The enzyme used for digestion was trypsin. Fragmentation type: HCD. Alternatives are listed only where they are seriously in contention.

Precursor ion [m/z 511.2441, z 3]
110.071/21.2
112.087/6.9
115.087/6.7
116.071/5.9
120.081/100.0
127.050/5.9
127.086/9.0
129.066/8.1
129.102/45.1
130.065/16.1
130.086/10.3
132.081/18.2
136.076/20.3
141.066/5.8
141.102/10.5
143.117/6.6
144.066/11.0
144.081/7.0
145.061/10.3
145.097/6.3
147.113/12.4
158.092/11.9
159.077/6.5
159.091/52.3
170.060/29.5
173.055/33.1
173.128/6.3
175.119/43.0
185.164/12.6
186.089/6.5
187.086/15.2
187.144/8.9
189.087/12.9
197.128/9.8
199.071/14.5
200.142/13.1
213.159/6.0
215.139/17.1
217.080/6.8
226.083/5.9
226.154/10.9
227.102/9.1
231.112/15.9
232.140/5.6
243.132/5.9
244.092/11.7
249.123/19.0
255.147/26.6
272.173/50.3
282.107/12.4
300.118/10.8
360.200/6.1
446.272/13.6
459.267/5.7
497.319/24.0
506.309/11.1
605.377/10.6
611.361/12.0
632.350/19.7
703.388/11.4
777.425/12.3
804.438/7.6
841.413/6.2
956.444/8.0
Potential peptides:
1) WIEFDDDNPKPR [0.99]
Modified residues: none; Calculated mass: 1530.7103 Da; Precursor mass error: +0.1 ppm; Precursor neutral mass: 1530.710 Da
Peaks accounted for: 175.119 (y1 +R) | 272.173 (y2 +P) | 497.319 (y4 +PK) | 611.361 (y5 +N) | 841.413 (y7 +DD) | 956.444 (y8 +D) | 158.092 (y1-NH3) | 255.147 (y2-NH3) | 112.087 (Imm-R-NH3) | 120.081 (Imm-F) | 159.091 (Imm-W)